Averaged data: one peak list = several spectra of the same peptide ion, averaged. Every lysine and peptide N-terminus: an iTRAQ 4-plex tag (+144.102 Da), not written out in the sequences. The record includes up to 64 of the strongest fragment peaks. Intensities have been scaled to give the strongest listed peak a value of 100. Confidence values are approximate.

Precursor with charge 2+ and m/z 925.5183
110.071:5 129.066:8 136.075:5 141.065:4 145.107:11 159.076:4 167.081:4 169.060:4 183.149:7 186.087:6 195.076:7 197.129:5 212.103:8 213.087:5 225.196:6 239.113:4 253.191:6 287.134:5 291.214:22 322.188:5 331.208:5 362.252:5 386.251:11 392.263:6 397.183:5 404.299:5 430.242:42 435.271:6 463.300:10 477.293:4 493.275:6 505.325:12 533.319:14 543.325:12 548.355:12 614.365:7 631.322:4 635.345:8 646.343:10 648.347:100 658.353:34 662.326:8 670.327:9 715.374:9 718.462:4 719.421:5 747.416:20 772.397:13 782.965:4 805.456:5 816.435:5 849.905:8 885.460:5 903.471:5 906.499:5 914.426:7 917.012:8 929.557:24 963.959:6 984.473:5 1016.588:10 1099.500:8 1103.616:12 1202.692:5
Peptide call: LQFDVSSPNGILLFR
Estimated probability: 0.99
Chemical formula: C83[13C]3H136N21[15N]O23 | Share of listed intensity explained: 44% | Backbone bonds with an ion: 10 of 14
Matched peaks:
- 322.188: y2 +FR
- 435.271: y3 +L
- 548.355: y4 +L
- 718.462: y6 +GI
- 929.557: y8 +PN
- 1016.588: y9 +S
- 1103.616: y10 +S
- 1202.692: y11 +V
- 386.251: b2 +LQ
- 533.319: b3 +F
- 648.347: b4 +D
- 747.416: b5 +V
- 631.322: b4-NH3
- 816.435: b6-H2O
- 903.471: b7-H2O
- 505.325: a3
- 719.421: a5
- 917.012: parent-NH3^2+
- 212.103: internal PN
- 145.107: intact tag

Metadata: The biological source of the sample is Plasmodium falciparum. The fragmentation method was HCD.